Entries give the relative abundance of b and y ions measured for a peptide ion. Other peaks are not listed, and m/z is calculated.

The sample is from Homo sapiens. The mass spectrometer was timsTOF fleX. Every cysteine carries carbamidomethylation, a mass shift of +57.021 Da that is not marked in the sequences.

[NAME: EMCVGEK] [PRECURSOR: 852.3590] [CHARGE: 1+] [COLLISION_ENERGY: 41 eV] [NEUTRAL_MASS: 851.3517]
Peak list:
333.177=87(y3) 421.121=91(b3) 432.245=100(y4) 520.189=71(b4) 577.211=32(b5) 592.276=95(y5) 723.316=37(y6)

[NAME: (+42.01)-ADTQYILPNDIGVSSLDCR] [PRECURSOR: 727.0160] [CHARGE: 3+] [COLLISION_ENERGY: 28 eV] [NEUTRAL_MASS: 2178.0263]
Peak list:
330.130=25(b3) 369.166=100(y6++) 450.177=35(y3) 458.188=53(b4) 563.261=36(y4) 621.251=55(b5) 650.293=30(y5) 666.814=23(y12++) 723.356=47(y13++) 734.336=36(b6)
737.325=42(y6) 779.898=74(y14++) 836.393=34(y7) 847.420=32(b7) 861.430=36(y15++) 893.415=49(y8) 925.459=45(y16++) 1006.499=12(y9) 1121.526=17(y10) 1173.542=20(b10)
1235.568=12(y11) 1332.621=27(y12)

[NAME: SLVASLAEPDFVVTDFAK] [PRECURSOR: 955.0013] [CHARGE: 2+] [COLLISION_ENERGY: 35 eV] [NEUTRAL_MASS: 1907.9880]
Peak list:
201.123=46(b2) 365.218=38(y3) 371.229=57(b4) 458.261=36(b5) 571.345=33(b6) 581.293=34(y5) 642.382=51(b7) 680.361=25(y6) 771.425=100(b8) 779.430=35(y7)
868.477=22(b9) 926.498=36(y8) 1130.573=22(b11) 1138.578=43(y10) 1229.641=36(b12) 1267.620=23(y11) 1338.658=37(y12) 1429.757=30(b14) 1451.742=36(y13) 1609.811=45(y15)

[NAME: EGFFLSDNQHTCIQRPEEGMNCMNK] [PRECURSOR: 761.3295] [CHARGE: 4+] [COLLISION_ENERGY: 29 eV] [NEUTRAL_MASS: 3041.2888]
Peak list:
481.208=99(b4) 594.292=44(b5) 681.324=32(b6) 796.351=53(b7) 934.400=100(y15++) 1066.958=93(y17++)

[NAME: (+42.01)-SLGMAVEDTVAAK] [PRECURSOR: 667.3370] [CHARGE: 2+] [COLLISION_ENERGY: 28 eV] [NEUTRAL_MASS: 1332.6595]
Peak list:
218.150=40(y2) 243.134=41(b2) 289.187=37(y3) 300.155=28(b3) 903.478=32(y9) 1034.519=32(y10) 1045.487=36(b10) 1091.540=100(y11) 1116.524=26(b11) 1187.561=6(b12)
1204.624=12(y12)

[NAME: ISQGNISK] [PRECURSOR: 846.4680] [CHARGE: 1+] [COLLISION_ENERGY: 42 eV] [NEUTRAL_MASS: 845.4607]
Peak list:
329.182=73(b3) 461.272=57(y4) 500.246=100(b5) 518.293=49(y5) 613.330=79(b6) 646.352=62(y6) 700.362=94(b7) 733.384=43(y7)

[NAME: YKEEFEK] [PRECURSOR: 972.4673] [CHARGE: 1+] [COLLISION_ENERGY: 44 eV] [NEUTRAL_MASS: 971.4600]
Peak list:
292.166=100(b2) 552.266=96(y4) 681.309=85(y5) 697.319=71(b5) 826.362=56(b6)

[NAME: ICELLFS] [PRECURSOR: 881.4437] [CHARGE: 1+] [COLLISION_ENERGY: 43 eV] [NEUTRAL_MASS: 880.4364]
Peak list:
274.122=81(b2) 366.202=33(y3) 403.165=92(b3) 479.286=26(y4) 516.249=100(b4) 608.329=58(y5) 629.333=45(b5) 768.360=14(y6) 776.401=87(b6)

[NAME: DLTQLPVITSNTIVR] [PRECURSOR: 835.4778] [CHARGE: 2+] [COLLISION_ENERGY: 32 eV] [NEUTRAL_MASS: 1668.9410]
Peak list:
274.187=17(y2) 387.271=28(y3) 458.225=39(b4) 488.319=24(y4) 571.309=100(b5) 602.362=19(y5) 668.361=38(b6) 689.394=22(y6) 767.430=25(b7) 790.442=21(y7)
880.514=24(b8) 903.526=24(y8) 981.562=16(b9) 1002.594=9(y9) 1068.594=18(b10) 1099.647=39(y10) 1212.731=14(y11) 1340.790=16(y12) 1495.837=10(b14)